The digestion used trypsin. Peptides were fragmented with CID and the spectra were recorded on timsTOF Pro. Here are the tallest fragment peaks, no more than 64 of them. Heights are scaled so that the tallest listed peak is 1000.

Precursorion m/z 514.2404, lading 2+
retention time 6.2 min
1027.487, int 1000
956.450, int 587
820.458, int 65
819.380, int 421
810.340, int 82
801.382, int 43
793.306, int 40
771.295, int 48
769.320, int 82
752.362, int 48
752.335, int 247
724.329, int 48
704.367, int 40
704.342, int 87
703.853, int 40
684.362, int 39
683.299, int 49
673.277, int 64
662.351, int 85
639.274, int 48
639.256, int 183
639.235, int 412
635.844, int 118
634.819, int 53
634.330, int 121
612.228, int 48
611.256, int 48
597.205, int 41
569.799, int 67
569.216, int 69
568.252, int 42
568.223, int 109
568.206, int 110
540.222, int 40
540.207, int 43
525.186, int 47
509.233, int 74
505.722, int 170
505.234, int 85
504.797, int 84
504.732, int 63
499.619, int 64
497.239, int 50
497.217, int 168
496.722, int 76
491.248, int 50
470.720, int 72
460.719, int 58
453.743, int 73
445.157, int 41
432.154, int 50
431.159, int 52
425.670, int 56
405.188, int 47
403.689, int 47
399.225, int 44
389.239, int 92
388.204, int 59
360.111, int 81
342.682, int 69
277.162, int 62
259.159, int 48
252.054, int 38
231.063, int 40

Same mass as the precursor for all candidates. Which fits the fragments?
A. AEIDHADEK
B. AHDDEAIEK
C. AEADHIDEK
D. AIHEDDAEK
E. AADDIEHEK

AHDDEAIEK, option B.

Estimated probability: 99%
Peak assignments: y8 at 956.450, y7 at 819.380, b6 at 639.235, b7 at 752.335, precursor-NH3²⁺ at 505.722, b5 at 568.206, y3 at 389.239, y6 at 704.342, precursor-H2O²⁺ at 505.234, a7 at 724.329, a5 at 540.207, y7-H2O at 801.382